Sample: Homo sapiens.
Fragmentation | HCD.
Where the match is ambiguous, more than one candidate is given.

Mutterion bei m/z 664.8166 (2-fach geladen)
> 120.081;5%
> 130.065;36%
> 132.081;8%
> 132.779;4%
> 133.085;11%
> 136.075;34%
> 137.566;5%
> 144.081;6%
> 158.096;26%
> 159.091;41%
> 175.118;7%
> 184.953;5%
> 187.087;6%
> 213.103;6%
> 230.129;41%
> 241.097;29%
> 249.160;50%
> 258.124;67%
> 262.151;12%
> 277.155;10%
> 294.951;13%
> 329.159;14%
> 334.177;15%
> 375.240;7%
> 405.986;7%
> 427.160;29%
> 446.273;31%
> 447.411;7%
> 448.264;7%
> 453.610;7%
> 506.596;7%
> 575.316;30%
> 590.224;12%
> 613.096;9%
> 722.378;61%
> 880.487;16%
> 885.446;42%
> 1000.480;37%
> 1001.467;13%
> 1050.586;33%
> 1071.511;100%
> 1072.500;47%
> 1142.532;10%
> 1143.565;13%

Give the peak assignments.
175.118 [y(1)], 262.151 [y(2)], 375.240 [y(3)], 446.273 [y(4)], 575.316 [y(5)], 722.378 [y(6)], 885.446 [y(7)], 1000.480 [y(8)], 1071.511 [y(9)], 1142.532 [y(10)], 258.124 [b(2)], 329.159 [b(3)], 230.129 [a(2)], 120.081 [immonium F], 136.075 [immonium Y], 159.091 [immonium W]

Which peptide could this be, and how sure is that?
WAADYFEALSR, near certain

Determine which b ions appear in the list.
b2 and b3.

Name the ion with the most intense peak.
The ion y(9) gives the peak at m/z 1071.511; it corresponds to the last 9 residues (ADYFEALSR), charge 1+.

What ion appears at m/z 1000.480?
The peak at m/z 1000.480 is y(8): the last 8 residues (DYFEALSR), charge 1+.

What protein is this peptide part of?
Ropporin-1A (ROPN1, Q9HAT0), residues 36 to 46.